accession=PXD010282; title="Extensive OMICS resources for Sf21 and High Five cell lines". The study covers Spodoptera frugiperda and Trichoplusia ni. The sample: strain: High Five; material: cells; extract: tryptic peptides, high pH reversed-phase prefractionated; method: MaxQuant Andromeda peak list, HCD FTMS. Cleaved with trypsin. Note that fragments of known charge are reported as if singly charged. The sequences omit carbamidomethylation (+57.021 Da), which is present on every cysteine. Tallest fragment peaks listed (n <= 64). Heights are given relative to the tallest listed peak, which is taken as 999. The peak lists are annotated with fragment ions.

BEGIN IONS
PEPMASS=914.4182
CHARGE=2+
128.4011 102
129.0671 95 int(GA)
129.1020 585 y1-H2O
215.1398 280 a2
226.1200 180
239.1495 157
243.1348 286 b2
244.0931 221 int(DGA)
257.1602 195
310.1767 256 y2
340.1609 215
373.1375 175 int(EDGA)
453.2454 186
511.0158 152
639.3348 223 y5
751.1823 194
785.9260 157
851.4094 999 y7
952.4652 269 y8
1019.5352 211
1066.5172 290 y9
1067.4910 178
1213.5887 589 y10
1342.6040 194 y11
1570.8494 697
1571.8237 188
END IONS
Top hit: IEDGAEFNTPDSLEYK, near certain
Theoretical neutral mass: 1826.8210 Da; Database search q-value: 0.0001; Species: Trichoplusia ni